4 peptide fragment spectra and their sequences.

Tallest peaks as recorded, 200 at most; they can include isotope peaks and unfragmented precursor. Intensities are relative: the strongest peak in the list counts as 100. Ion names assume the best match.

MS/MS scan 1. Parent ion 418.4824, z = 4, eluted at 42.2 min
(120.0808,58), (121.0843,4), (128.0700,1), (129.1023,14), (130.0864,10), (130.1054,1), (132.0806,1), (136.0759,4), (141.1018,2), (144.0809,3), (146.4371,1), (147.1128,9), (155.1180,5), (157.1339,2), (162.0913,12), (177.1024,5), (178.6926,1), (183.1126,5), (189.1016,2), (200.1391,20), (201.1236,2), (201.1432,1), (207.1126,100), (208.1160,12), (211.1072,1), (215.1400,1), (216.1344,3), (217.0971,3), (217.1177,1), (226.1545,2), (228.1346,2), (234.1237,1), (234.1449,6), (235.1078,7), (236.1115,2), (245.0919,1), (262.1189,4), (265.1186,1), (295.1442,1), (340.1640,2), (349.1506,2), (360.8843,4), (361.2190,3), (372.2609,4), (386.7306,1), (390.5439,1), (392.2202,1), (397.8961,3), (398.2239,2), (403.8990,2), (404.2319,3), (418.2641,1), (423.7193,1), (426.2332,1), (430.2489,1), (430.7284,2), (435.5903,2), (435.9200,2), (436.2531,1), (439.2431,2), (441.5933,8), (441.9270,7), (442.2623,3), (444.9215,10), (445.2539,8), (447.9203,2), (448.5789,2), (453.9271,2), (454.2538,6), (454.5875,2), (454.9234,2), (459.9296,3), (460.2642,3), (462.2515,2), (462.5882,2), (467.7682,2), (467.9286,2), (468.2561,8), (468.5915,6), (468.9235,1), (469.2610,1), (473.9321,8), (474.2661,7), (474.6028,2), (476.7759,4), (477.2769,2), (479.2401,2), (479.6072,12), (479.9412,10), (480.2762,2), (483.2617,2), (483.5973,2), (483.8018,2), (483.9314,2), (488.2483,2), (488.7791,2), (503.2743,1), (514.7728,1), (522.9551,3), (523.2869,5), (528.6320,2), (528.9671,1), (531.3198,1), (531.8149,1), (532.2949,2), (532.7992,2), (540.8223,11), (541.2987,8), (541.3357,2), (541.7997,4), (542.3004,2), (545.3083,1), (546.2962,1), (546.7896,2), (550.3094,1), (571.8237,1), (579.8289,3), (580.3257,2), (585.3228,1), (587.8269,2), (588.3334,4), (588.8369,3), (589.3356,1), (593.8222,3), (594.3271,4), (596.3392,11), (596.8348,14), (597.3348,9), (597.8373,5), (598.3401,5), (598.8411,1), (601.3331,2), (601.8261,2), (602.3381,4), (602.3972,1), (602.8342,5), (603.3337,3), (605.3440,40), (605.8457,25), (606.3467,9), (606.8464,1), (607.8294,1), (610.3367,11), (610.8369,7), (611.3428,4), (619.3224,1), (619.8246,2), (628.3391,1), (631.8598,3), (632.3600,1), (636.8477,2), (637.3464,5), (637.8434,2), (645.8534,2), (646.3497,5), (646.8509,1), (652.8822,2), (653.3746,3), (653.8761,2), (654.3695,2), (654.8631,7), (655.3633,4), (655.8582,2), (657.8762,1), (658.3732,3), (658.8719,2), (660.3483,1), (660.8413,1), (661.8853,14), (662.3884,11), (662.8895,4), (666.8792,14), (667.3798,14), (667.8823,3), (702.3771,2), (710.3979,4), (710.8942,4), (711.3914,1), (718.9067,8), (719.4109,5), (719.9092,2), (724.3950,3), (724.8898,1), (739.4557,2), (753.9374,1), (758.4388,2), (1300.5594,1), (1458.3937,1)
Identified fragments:
ion	m/z
y1 +K	147.1128
y2 +S	234.1449
y5 +RVI	602.3972
y6 +H	739.4557
y8++ +RA	483.8018
y9++ +N	540.8223
y9+++	360.8843
y10++ +E	605.3440
y10+++	403.8990
y11++ +I	661.8853
y11+++	441.5933
y12++ +N	718.9067
y12+++	479.6072
y13+++ +F	528.6320
b2 +SF	235.1078
b3 +N	349.1506
y1-H2O	129.1023
y1-NH3	130.0864
y2-H2O	216.1344
y2-NH3	217.1177
y4-NH3++	215.1400
y9-H2O++	531.8149
y10-H2O++	596.3392
y10-NH3++	596.8348
y11-H2O++	652.8822
y11-NH3++	653.3746
b2-H2O	217.0971
a2	207.1126
int(IS-H2O)	183.1126
int(NI-CO)	200.1391
int(IS)	201.1236
int(NI)	228.1346
int(FN-CO)	234.1237
int(FN)	262.1189
imm. F	120.0808
imm. F M+1	121.0843
y1-H2O M+1	130.1054
int(NI-CO) M+1	201.1432
a2 M+1	208.1160
b2 M+1	236.1115
y9+++ M+1	361.2190
y10+++ M+1	404.2319
y11+++ M+1	441.9270
y11+++ M+2	442.2623
y12+++ M+1	479.9412
y12+++ M+2	480.2762
y13+++ M+1	528.9671
y10-NH3++ M+1	597.3348
y10-NH3++ M+2	597.8373
y10-NH3++ M+3	598.3401
y10++ M+1	605.8457
y10++ M+2	606.3467
y10++ M+3	606.8464
y11-NH3++ M+1	653.8761
y11++ M+1	662.3884
y11++ M+2	662.8895
y12++ M+1	719.4109
y12++ M+2	719.9092
Proposed sequence: SFNIENRAHRVISK
Posterior probability: 99%

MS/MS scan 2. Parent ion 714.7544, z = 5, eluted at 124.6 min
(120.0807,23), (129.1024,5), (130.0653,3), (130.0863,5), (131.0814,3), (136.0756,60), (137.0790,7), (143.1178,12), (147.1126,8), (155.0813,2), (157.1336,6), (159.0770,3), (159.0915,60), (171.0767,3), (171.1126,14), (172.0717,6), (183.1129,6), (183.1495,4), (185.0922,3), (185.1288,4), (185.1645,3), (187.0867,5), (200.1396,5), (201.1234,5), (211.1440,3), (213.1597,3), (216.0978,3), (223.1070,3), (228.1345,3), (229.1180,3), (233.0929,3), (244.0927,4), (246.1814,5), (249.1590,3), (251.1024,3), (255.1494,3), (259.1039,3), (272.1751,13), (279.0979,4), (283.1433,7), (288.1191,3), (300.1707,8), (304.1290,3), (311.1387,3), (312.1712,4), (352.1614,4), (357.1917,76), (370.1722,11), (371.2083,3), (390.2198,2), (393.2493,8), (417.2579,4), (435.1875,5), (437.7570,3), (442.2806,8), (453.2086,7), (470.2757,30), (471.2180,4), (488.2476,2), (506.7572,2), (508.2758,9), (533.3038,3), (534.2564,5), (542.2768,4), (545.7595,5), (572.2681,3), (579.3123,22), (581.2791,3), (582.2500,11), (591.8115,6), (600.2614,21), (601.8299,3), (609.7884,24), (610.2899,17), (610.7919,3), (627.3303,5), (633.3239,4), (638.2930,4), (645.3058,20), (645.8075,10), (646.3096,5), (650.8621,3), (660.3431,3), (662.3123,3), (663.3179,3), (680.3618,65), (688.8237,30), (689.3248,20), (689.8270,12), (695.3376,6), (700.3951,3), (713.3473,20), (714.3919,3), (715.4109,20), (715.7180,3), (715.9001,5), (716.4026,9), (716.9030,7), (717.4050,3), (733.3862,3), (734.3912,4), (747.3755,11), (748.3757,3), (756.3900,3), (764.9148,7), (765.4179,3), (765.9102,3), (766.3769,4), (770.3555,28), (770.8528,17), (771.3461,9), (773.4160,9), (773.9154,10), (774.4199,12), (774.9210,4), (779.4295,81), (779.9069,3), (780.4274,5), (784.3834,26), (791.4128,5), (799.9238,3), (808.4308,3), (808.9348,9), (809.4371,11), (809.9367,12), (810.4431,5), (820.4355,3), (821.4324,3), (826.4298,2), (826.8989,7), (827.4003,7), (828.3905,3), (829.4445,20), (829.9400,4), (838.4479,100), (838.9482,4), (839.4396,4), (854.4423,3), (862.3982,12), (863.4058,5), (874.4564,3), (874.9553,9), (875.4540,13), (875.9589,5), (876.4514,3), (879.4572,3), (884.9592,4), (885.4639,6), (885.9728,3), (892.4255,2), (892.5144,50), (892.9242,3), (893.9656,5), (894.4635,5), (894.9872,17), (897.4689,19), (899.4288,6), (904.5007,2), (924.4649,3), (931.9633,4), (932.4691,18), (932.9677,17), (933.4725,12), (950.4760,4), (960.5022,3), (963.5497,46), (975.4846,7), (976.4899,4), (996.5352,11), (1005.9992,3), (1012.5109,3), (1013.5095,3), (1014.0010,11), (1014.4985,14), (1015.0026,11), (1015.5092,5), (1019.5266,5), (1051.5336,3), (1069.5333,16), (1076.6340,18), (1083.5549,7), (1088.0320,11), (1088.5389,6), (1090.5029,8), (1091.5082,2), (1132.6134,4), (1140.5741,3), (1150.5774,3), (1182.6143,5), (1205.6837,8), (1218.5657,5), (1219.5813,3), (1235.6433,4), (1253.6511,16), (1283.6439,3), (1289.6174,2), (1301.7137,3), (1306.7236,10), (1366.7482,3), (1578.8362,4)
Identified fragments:
ion	m/z
y1 +K	147.1126
y3 +NR	417.2579
y5 +QD	660.3431
y6 +S	747.3755
y7 +D	862.3982
y8 +I	975.4846
y8++	488.2476
y9 +D	1090.5029
y9++	545.7595
y10++ +A	581.2791
y11 +G	1218.5657
y11++	609.7884
y12 +A	1289.6174
y12++	645.3058
y13++ +S	688.8237
y14++ +Y	770.3555
y15++ +L	826.8989
y16++ +M	892.4255
y17+++ +E	638.2930
b2 +GN	172.0717
b3 +S	259.1039
b8	839.4396
b16++	779.9069
b17++ +V	829.4445
b18++ +E	893.9656
y1-H2O	129.1024
y1-NH3	130.0863
y10-H2O++	572.2681
b17-H2O++	820.4355
b18-H2O++	884.9592
b19-H2O++	950.4760
int(SAG)	216.0978
int(GAD)	244.0927
int(WLA)	371.2083
imm. Y	136.0756
imm. W	159.0915
imm. Y M+1	137.0790
y11++ M+1	610.2899
y11++ M+2	610.7919
y12++ M+1	645.8075
y12++ M+2	646.3096
y13++ M+1	689.3248
y13++ M+2	689.8270
y6 M+1	748.3757
y14++ M+1	770.8528
y15++ M+1	827.4003
b17++ M+1	829.9400
y7 M+1	863.4058
b18-H2O++ M+1	885.4639
b18-H2O++ M+2	885.9728
y16++ M+1	892.9242
b18++ M+1	894.4635
y8 M+1	976.4899
y9 M+1	1091.5082
Proposed sequence: GNSPLWLAANGGHLAVVEMLYSAGADIDSQDNRK
Posterior probability: 90%

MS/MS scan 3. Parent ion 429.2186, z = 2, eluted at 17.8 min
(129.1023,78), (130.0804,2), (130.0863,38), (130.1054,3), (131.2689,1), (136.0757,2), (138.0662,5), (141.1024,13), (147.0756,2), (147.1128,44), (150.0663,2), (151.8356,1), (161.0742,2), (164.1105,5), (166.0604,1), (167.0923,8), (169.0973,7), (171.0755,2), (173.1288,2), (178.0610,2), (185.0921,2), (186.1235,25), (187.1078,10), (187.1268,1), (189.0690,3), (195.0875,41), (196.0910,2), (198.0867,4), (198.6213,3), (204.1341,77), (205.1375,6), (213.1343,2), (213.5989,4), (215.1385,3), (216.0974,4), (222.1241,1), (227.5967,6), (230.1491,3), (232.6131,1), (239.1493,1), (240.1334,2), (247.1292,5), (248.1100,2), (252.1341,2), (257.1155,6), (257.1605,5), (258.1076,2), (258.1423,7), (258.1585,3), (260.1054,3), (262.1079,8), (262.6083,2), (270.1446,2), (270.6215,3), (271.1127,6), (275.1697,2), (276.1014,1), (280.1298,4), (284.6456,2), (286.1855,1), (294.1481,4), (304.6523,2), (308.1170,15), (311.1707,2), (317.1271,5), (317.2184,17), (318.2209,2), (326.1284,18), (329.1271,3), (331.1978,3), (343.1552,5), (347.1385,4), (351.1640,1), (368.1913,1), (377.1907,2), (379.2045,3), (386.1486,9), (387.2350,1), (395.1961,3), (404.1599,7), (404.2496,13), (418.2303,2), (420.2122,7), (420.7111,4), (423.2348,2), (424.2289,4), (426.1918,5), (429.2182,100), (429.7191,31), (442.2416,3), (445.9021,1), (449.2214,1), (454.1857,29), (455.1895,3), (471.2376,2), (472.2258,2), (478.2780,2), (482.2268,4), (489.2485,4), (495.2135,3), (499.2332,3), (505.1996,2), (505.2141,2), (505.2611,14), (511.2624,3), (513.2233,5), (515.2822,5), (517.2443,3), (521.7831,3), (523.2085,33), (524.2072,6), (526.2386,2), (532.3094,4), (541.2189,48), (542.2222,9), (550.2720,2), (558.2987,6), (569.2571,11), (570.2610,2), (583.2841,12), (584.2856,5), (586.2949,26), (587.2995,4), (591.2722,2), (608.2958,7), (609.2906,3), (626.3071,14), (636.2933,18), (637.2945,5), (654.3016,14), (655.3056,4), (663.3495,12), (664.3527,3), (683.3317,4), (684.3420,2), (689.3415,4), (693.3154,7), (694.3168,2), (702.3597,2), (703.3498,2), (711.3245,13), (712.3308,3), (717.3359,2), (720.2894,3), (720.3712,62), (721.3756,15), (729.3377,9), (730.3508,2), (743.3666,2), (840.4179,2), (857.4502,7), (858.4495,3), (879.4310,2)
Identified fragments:
ion	m/z
y1 +K	147.1128
y2 +G	204.1341
y3 +L	317.2184
y4 +S	404.2496
y5 +Q	532.3094
y6 +M	663.3495
y7 +G	720.3712
b2 +HG	195.0875
b3 +M	326.1284
b4 +Q	454.1857
b4++	227.5967
b5 +S	541.2189
b5++	271.1127
b6 +L	654.3016
b7 +G	711.3245
y1-H2O	129.1023
y1-NH3	130.0863
y2-H2O	186.1235
y2-NH3	187.1078
y5-NH3	515.2822
y5-NH3++	258.1423
y7-H2O	702.3597
y7-NH3	703.3498
b3-H2O	308.1170
b5-H2O	523.2085
b5-H2O++	262.1079
b6-H2O	636.2933
b7-H2O	693.3154
a2	167.0923
a4	426.1918
a5	513.2233
a6	626.3071
a7	683.3317
parent-H2O++	420.2122
parent++	429.2182
int(GM-CO)	161.0742
int(GM)	189.0690
int(QS-H2O)	198.0867
int(QS)	216.0974
int(MQ)	260.1054
int(GMQ)	317.1271
int(MQS-H2O)	329.1271
int(MQS)	347.1385
int(GMQS)	404.1599
y1-H2O M+1	130.1054
y2-H2O M+1	187.1268
b2 M+1	196.0910
y2 M+1	205.1375
b5-H2O++ M+1	262.6083
y3 M+1	318.2209
parent-H2O++ M+1	420.7111
parent++ M+1	429.7191
b4 M+1	455.1895
b5-H2O M+1	524.2072
b5 M+1	542.2222
b6-H2O M+1	637.2945
b6 M+1	655.3056
y6 M+1	664.3527
b7-H2O M+1	694.3168
b7 M+1	712.3308
y7 M+1	721.3756
Proposed sequence: HGMQSLGK
Posterior probability: 99%

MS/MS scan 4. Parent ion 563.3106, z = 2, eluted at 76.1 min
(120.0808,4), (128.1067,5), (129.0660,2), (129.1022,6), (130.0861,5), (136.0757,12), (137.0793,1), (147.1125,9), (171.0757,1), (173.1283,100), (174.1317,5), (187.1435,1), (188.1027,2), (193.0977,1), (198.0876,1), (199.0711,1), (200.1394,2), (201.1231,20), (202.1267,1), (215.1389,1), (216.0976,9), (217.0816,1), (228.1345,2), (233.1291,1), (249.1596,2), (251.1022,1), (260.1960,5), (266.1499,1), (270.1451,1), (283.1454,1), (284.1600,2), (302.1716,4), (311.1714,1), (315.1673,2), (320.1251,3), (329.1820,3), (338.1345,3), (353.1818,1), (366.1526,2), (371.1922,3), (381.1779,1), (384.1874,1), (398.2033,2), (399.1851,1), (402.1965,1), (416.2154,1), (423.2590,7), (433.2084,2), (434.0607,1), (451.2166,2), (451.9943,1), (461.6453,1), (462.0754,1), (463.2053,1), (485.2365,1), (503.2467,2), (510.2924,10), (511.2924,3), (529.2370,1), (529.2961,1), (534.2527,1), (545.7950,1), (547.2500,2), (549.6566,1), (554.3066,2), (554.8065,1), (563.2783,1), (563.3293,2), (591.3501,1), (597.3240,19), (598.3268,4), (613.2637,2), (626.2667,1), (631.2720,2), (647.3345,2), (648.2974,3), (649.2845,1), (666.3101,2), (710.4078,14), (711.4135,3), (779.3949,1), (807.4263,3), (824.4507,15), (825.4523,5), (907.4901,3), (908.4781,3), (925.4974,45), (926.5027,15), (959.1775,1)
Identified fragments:
ion	m/z
y1 +K	147.1125
y2 +L	260.1960
y3 +Y	423.2590
y4 +S	510.2924
y5 +S	597.3240
y6 +L	710.4078
y7 +N	824.4507
y8 +T	925.4974
b2 +SI	201.1231
b3 +T	302.1716
b4 +N	416.2154
b5 +L	529.2961
y1-H2O	129.1022
y1-NH3	130.0861
y7-NH3	807.4263
y8-H2O	907.4901
y8-NH3	908.4781
b3-H2O	284.1600
b4-H2O	398.2033
b4-NH3	399.1851
a2	173.1283
parent-H2O++	554.3066
int(IT-CO)	187.1435
int(TN-CO)	188.1027
int(TN-H2O)	198.0876
int(NL-CO)	200.1394
int(IT)	215.1389
int(TN)	216.0976
int(NL)	228.1345
int(SY)	251.1022
int(ITN-H2O)	311.1714
int(NLS)	315.1673
int(SSY-H2O)	320.1251
int(ITN)	329.1820
int(SSY)	338.1345
int(NLSS)	402.1965
int(LSSY)	451.2166
imm. Y	136.0757
imm. Y M+1	137.0793
a2 M+1	174.1317
b2 M+1	202.1267
y4 M+1	511.2924
parent-H2O++ M+1	554.8065
y5 M+1	598.3268
y6 M+1	711.4135
y7 M+1	825.4523
y8 M+1	926.5027
Proposed sequence: SITNLSSYLK
Posterior probability: 99%

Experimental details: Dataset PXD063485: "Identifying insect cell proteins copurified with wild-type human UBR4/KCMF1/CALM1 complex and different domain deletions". Material from Trichoplusia ni was analysed. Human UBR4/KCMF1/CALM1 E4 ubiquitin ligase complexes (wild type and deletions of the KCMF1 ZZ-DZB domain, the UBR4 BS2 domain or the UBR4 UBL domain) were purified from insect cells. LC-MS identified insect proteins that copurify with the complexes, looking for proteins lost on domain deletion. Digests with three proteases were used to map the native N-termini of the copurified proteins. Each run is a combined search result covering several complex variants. Cleavage enzyme: trypsin. The spectra come from Orbitrap Exploris 480, and fragmentation was by HCD.